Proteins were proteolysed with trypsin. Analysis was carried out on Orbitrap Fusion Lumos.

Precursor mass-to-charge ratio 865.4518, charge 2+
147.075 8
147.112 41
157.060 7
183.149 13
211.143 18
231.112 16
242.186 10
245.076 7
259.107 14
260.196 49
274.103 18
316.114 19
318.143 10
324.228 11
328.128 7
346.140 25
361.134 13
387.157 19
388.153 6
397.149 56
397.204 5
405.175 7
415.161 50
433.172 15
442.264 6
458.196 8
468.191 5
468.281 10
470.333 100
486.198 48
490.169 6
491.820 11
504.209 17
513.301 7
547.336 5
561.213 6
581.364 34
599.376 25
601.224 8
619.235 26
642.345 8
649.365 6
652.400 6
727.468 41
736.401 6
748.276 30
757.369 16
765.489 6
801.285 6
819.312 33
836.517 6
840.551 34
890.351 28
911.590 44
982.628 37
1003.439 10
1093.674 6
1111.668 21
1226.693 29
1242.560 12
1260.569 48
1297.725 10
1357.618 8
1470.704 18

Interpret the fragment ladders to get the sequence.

A precursor at m/z 865.4518 with charge 2+ means a neutral mass of 1728.889 Da.

y ladder (C-terminus first), start = water + proton (19.018):
y1 147.112: +128.094 = K
y2 260.196: +113.084 = L/I
y4 470.333: +210.137 = a gap, perhaps L/I + P
y5 599.376: +129.043 = E
y6 727.468: +128.092 = K
y7 840.551: +113.083 = L/I
y8 911.590: +71.039 = A
y9 982.628: +71.038 = A
y10 1111.668: +129.040 = E
y11 1226.693: +115.025 = D
y12 1297.725: +71.032 = A
Remainder from the last y ion to MH+: 432.17 = a gap (residues unknown)

b ions in order from the N-terminus, measured from a proton (1.007):
b2 259.107: +258.100 = tentatively E + E
b3 346.140: +87.033 = S
b4 433.172: +87.032 = S
b5 504.209: +71.037 = A
b6 619.235: +115.026 = D
b7 748.276: +129.041 = E
b8 819.312: +71.036 = A
b9 890.351: +71.039 = A
b10 1003.439: +113.088 = L/I
b12 1260.569: +257.130 = a gap, perhaps A + W, or E + K, or R + T
b13 1357.618: +97.049 = P
b14 1470.704: +113.086 = L/I
From the final b ion to the full peptide (MH+, water subtracted): 241.18 = a gap, perhaps K + L/I

Sequence with mass gaps: {258.100}SSADEAALKEPLLK. Any L could be I.

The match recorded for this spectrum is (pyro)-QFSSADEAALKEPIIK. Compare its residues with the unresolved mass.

Gap 258.100 -> (pyro)-QF (258.100)
Calculated mass 1728.893 Da; observed 1728.889 Da.

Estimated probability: 0.99
Fragment ions: [(147.112, "y1 +K"), (260.196, "y2 +I"), (470.333, "y4 +PI"), (599.376, "y5 +E"), (727.468, "y6 +K"), (840.551, "y7 +L"), (911.590, "y8 +A"), (982.628, "y9 +A"), (491.820, "y9^2+"), (1111.668, "y10 +E"), (1226.693, "y11 +D"), (1297.725, "y12 +A"), (649.365, "y12^2+"), (736.401, "y14^2+ +SS"), (259.107, "b2 +(pyro)-QF"), (346.140, "b3 +S"), (433.172, "b4 +S"), (504.209, "b5 +A"), (619.235, "b6 +D"), (748.276, "b7 +E"), (819.312, "b8 +A"), (890.351, "b9 +A"), (1003.439, "b10 +L"), (1260.569, "b12 +KE"), (1357.618, "b13 +P"), (1470.704, "b14 +I"), (242.186, "y2-H2O"), (581.364, "y5-H2O"), (547.336, "y10-H2O^2+"), (328.128, "b3-H2O"), (415.161, "b4-H2O"), (486.198, "b5-H2O"), (601.224, "b6-H2O"), (1242.560, "b12-H2O"), (231.112, "a2"), (318.143, "a3"), (405.175, "a4"), (183.149, "int(PI-CO)"), (211.143, "int(PI)"), (245.076, "int(DE)"), (274.103, "int(SAD)"), (316.114, "int(ADE)"), (324.228, "int(PII)"), (361.134, "int(SSAD)"), (442.264, "int(ALKE)"), (468.281, "int(LKEP)")]